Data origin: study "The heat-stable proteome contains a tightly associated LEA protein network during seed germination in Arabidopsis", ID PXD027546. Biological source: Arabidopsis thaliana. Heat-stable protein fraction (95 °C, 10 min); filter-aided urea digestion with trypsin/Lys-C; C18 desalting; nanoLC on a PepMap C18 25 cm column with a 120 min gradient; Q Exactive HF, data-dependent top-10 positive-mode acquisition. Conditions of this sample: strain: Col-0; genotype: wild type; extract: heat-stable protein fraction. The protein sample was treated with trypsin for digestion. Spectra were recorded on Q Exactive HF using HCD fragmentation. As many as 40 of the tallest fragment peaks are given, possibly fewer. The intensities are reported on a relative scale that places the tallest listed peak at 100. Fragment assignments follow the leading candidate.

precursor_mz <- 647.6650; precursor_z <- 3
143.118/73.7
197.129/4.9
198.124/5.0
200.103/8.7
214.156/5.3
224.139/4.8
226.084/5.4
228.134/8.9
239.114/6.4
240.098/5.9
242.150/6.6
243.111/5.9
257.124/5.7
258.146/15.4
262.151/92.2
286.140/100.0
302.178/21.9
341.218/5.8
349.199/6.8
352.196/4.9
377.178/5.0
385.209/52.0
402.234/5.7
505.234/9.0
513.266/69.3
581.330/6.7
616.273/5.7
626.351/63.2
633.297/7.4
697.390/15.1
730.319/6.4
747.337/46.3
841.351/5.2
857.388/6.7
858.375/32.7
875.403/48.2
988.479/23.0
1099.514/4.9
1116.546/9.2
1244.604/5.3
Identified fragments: 143.12 (a1); 200.10 (int. AQ); 214.16 (int. QL-CO); 228.13 (int. VQ); 242.15 (int. QL); 243.11 (int. QN); 257.12 (int. QQ); 258.15 (a2); 262.15 (y2); 286.14 (b2); 341.22 (int. VQL); 377.18 (y3); 385.21 (b3); 505.23 (y4); 513.27 (b4); 616.27 (y5-NH3); 626.35 (b5); 633.30 (y5); 697.39 (b6); 730.32 (y6-NH3); 747.34 (y6); 857.39 (y7-H2O); 858.38 (y7-NH3); 875.40 (y7); 988.48 (y8); 1099.51 (y9-NH3); 1116.55 (y9); 1244.60 (y10)
Peptide: (+57.02)-IDVQLAQQLQNQQDSR [moderate]
Neutral mass: 1939.973 Da